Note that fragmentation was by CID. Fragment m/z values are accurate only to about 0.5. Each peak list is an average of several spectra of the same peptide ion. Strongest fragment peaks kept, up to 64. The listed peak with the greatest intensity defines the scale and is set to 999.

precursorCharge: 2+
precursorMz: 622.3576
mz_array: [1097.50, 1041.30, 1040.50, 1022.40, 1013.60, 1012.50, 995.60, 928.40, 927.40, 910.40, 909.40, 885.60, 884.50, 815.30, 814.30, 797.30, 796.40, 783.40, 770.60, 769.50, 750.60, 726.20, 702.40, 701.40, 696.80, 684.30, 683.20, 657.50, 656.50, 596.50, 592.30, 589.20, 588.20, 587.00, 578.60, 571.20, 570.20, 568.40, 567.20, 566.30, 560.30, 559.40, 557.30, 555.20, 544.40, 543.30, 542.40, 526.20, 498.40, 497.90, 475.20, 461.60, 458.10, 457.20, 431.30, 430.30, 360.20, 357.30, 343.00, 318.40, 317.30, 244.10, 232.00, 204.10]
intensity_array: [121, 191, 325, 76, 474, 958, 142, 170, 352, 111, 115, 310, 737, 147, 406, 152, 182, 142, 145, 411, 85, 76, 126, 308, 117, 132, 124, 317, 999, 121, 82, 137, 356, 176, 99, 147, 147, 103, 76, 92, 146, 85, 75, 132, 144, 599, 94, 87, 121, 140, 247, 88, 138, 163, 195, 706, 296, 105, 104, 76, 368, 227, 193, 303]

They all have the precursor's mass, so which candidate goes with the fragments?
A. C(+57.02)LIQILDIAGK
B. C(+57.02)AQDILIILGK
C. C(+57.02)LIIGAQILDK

Which one? B, C(+57.02)AQDILIILGK. A count of matched b and y ions gives 4 for A, 18 for B and 3 for C.

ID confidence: 99%
Annotated peaks:
m/z 204.10: y2
m/z 317.30: y3
m/z 430.30: y4
m/z 543.30: y5
m/z 656.50: y6
m/z 769.50: y7
m/z 884.50: y8
m/z 1012.50: y9
m/z 542.40: y10^2
m/z 232.00: b2
m/z 360.20: b3
m/z 475.20: b4
m/z 588.20: b5
m/z 701.40: b6
m/z 814.30: b7
m/z 927.40: b8
m/z 1040.50: b9
m/z 1097.50: b10
m/z 995.60: y9-17
m/z 343.00: b3-17
m/z 457.20: b4-18
m/z 570.20: b5-18
m/z 571.20: b5-17
m/z 683.20: b6-18
m/z 684.30: b6-17
m/z 796.40: b7-18
m/z 909.40: b8-18
m/z 1022.40: b9-18
m/z 431.30: y4 iso1
m/z 544.40: y5 iso1
m/z 589.20: b5 iso1
m/z 657.50: y6 iso1
m/z 702.40: b6 iso1
m/z 770.60: y7 iso1
m/z 815.30: b7 iso1
m/z 885.60: y8 iso1
m/z 928.40: b8 iso1
m/z 1013.60: y9 iso1
m/z 1041.30: b9 iso1